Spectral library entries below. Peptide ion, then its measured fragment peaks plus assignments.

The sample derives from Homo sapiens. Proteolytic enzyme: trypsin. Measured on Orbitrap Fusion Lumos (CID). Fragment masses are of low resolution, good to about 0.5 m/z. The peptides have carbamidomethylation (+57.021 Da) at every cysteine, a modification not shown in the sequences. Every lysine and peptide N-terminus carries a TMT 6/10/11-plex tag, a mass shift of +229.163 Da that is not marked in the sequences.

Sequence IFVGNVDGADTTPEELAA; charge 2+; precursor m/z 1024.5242
343.18;2.1 = b1+
356.12;6.0
469.16;11.2
490.30;3.4 = b2+
540.25;10.2
558.24;2.9
589.36;6.5 = b3+
629.28;23.7 = y6+
641.26;2.9
670.38;2.1
701.45;3.3
730.30;8.1 = y7+
760.47;3.2 = b5+
786.38;4.8
831.43;4.4 = y8+
856.43;2.1
857.42;6.0
859.52;12.6 = b6+
866.03;2.3
877.46;9.6
878.92;4.0
887.91;14.6
922.53;2.9
930.40;2.5
935.49;9.4
944.43;40.4
945.28;3.6
946.47;15.3 = y9+
962.23;2.5
971.04;12.3
974.53;7.9 = b7+
979.98;74.8
980.99;2.1
983.96;2.8
988.76;2.6
989.59;2.5
990.42;2.5
992.69;2.2
993.81;4.3
996.55;4.0
997.34;3.5
999.65;2.4
1000.47;2.4
1001.50;2.6
1002.50;2.2
1006.54;9.8
1074.49;4.0 = y11+
1100.17;3.0
1102.58;28.7 = b9+
1103.47;4.3 = b9+ iso1
1189.50;9.1 = y12+
1190.58;2.5 = y12+ iso1
1199.75;2.3
1217.60;10.0 = b10+
1318.61;18.6 = b11+
1378.68;2.3
1401.67;7.1 = b12-H2O+
1402.66;3.1
1419.71;100.0 = b12+
1420.74;8.5 = b12+ iso1
1459.54;4.4 = y15+
1645.82;2.2 = b14+
1705.73;5.0 = y17+
1774.79;3.6 = b15+
Posterior probability: 0.99